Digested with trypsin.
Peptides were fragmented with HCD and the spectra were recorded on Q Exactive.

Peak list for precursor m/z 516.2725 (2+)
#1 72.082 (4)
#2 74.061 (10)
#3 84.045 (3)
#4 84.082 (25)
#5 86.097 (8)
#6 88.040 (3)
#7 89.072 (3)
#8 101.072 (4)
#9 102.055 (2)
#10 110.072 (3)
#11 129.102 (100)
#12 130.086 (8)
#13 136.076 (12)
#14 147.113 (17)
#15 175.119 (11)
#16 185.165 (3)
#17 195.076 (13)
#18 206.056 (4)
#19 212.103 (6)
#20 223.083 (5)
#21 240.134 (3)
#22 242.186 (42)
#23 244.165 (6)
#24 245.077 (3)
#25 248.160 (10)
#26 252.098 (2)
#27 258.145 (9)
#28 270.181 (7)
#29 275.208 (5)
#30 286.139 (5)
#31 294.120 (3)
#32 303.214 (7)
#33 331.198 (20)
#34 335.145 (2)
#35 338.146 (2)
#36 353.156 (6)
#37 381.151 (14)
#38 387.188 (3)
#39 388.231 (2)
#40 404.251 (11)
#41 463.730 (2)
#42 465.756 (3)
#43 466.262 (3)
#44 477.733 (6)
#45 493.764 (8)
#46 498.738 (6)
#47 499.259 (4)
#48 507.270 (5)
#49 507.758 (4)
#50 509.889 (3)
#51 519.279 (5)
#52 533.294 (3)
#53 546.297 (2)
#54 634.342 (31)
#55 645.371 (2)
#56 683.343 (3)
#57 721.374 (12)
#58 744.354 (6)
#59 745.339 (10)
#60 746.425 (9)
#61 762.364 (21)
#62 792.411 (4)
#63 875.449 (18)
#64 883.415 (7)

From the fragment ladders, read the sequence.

Precursor m/z = 516.2725, charge = 2+, neutral mass = 1030.530 Da.

Series: y; read from: C-terminus; start: water plus a proton (19.018):
y1 147.113: +128.095 = K
y2 275.208: +128.095 = K
y3 404.251: +129.043 = E
y4 519.279: +115.028 = D
y6 762.364: +243.085 = maybe D + Q, or E + N, or G + W; order not shown
y7 875.449: +113.085 = L/I
Last y -> MH+ (whole peptide): 156.09 = V with the terminal +57.02

Partial sequence: (cam)-VL<243.085>DEKK. Mass does not tell L from I, so L stands for either.

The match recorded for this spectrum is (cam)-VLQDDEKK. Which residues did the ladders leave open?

- QD: calculated 243.086, observed 243.085
Its calculated mass is 1030.529 Da, and the precursor gives 1030.530.

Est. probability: 0.85
Explained peaks:
y1: 147.113
y2: 275.208
y3: 404.251
y4: 519.279
y6: 762.364
y7: 875.449
b2: 270.181
y1-NH3: 130.086
y6-H2O: 744.354
y6-NH3: 745.339
a1: 129.102
a2: 242.186
p-H2O++: 507.270
p-NH3++: 507.758
int EK-H2O: 240.134
int DE: 245.077
int EK: 258.145
imm V: 72.082
imm E-H2O: 84.045
imm K-NH3: 84.082
imm L/I: 86.097
imm D: 88.040
imm Q: 101.072
imm E: 102.055